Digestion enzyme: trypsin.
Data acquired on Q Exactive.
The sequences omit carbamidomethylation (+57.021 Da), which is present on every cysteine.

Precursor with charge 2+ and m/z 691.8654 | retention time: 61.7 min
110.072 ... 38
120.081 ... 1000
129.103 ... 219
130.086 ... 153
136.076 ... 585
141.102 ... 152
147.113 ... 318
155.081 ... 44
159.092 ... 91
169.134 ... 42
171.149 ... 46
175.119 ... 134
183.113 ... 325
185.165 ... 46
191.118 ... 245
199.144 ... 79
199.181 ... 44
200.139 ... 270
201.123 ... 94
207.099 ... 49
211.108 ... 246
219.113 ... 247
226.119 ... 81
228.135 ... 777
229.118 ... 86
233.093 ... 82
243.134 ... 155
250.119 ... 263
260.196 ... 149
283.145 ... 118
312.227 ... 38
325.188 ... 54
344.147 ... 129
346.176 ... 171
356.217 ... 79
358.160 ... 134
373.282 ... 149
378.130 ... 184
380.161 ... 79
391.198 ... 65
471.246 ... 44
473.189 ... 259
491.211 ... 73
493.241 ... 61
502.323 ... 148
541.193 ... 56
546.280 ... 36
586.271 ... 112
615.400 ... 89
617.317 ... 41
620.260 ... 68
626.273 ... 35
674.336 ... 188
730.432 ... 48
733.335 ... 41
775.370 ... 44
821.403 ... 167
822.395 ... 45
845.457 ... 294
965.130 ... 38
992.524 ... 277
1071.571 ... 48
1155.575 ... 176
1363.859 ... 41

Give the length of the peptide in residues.
Number of residues: 11.

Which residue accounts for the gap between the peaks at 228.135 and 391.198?
The distance between the peaks is 163.063, which fits the residue mass of tyrosine (Y), 163.063.

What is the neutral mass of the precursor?
Applying (m/z − 1.00728) × 2 yields 1381.716 Da.

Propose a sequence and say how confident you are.
INYFDDIELIK
Confidence: high, 99%
Also possible: none

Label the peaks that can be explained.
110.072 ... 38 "n/a"
120.081 ... 1000 "immonium F"
129.103 ... 219 "y1-H2O"
130.086 ... 153 "y1-NH3"
136.076 ... 585 "immonium Y"
141.102 ... 152 "n/a"
147.113 ... 318 "y1"
155.081 ... 44 "n/a"
159.092 ... 91 "n/a"
169.134 ... 42 "n/a"
171.149 ... 46 "n/a"
175.119 ... 134 "n/a"
183.113 ... 325 "n/a"
185.165 ... 46 "n/a"
191.118 ... 245 "n/a"
199.144 ... 79 "n/a"
199.181 ... 44 "n/a"
200.139 ... 270 "a2"
201.123 ... 94 "int(DI-CO)"
207.099 ... 49 "n/a"
211.108 ... 246 "b2-NH3"
219.113 ... 247 "n/a"
226.119 ... 81 "n/a"
228.135 ... 777 "b2"
229.118 ... 86 "int(DI)"
233.093 ... 82 "n/a"
243.134 ... 155 "int(IE)"
250.119 ... 263 "n/a"
260.196 ... 149 "y2"
283.145 ... 118 "n/a"
312.227 ... 38 "n/a"
325.188 ... 54 "n/a"
344.147 ... 129 "int(DDI)"
346.176 ... 171 "n/a"
356.217 ... 79 "int(IEL)"
358.160 ... 134 "int(DIE)"
373.282 ... 149 "y3"
378.130 ... 184 "int(FDD)"
380.161 ... 79 "n/a"
391.198 ... 65 "b3"
471.246 ... 44 "int(DIEL)"
473.189 ... 259 "int(DDIE)"
491.211 ... 73 "int(FDDI)"
493.241 ... 61 "n/a"
502.323 ... 148 "y4"
541.193 ... 56 "int(YFDD)"
546.280 ... 36 "n/a"
586.271 ... 112 "n/a"
615.400 ... 89 "y5"
617.317 ... 41 "n/a"
620.260 ... 68 "n/a"
626.273 ... 35 "n/a"
674.336 ... 188 "n/a"
730.432 ... 48 "y6"
733.335 ... 41 "n/a"
775.370 ... 44 "n/a"
821.403 ... 167 "n/a"
822.395 ... 45 "n/a"
845.457 ... 294 "y7"
965.130 ... 38 "n/a"
992.524 ... 277 "y8"
1071.571 ... 48 "n/a"
1155.575 ... 176 "y9"
1363.859 ... 41 "n/a"

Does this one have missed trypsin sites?
Zero missed sites.

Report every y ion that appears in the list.
y1, y2, y3, y4, y5, y6, y7, y8 and y9.

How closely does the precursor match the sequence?
Theoretical m/z 691.8637; mass error +2.4 ppm.

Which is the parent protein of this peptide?
Tryptophan--tRNA ligase (TPE_2235, S6A8Z9, Treponema pedis), residues 348 to 358.